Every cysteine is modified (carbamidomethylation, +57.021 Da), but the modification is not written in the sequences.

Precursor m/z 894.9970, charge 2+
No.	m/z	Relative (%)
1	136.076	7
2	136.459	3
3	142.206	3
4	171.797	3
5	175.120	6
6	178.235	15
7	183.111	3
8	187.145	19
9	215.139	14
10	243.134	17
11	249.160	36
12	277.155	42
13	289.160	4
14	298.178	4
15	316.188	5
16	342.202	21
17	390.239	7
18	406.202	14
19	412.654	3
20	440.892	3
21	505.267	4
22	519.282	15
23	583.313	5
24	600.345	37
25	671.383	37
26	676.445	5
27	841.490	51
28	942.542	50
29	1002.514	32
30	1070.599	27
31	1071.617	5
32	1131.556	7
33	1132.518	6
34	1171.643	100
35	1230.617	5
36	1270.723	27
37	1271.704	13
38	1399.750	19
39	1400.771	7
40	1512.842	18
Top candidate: IYLEVTQTGIAPTLNR (99%)
Mods: none | Molecular formula: C80H133N21O25 | Calculated mass: 1787.9781 Da | Share of listed intensity explained: 81% | Cleavages seen: 11 of 15 | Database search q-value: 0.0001
Peak identities: {"175.120": "y1", "289.160": "y2", "600.345": "y5", "671.383": "y6", "841.490": "y8", "942.542": "y9", "1070.599": "y10", "1171.643": "y11", "1270.723": "y12", "1399.750": "y13", "1512.842": "y14", "277.155": "b2", "390.239": "b3", "519.282": "b4", "583.313": "y5-NH3", "249.160": "a2", "187.145": "internal-TL-CO", "215.139": "internal-TL", "243.134": "internal-LE", "342.202": "internal-LEV", "505.267": "internal-YLEV", "136.076": "immonium Y"}

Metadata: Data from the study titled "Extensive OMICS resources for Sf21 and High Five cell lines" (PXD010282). Species in the dataset: Spodoptera frugiperda and Trichoplusia ni. Recorded for this sample: strain: High Five; material: cells; extract: tryptic peptides, high pH reversed-phase prefractionated; method: MaxQuant Andromeda peak list, HCD FTMS. For digestion, trypsin was used. Multiply charged fragments may be listed at their singly charged m/z, since the data were charge-deconvoluted.